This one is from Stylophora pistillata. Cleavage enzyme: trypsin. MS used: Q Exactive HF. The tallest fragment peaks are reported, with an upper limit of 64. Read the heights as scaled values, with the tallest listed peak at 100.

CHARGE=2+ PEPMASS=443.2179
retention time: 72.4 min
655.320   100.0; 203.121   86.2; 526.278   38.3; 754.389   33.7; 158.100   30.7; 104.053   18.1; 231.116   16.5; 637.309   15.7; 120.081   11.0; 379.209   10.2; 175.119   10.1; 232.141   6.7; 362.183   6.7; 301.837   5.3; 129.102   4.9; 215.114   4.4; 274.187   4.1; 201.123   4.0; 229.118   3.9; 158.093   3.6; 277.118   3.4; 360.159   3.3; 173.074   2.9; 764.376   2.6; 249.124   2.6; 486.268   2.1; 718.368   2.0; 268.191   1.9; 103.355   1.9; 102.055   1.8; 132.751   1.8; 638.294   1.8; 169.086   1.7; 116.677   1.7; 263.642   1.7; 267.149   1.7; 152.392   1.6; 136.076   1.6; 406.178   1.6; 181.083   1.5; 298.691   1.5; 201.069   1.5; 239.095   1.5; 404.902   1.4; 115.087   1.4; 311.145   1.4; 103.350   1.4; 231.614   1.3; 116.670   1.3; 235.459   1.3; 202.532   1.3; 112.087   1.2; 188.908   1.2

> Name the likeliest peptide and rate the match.
MVEFFGR
Posterior probability: 0.99

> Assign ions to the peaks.
655.320,y5
203.121,a2
526.278,y4
754.389,y6
104.053,imm(M)
231.116,b2
637.309,y5-H2O
120.081,imm(F)
379.209,y3
175.119,y1
232.141,y2
362.183,y3-NH3
215.114,y2-NH3
201.123,internal VE-CO
229.118,internal VE
158.093,y1-NH3
277.118,internal EF
360.159,b3
249.124,internal EF-CO
102.055,imm(E)
638.294,y5-NH3
263.642,y4^2+
112.087,imm(R-NH3)

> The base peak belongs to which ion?
Peak at m/z 655.320, assigned y5: the last 5 residues (EFFGR), charge 1+.

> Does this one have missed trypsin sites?
It has none.

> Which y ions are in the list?
y1, y2, y3, y4, y5 and y6.

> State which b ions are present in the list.
b2 and b3.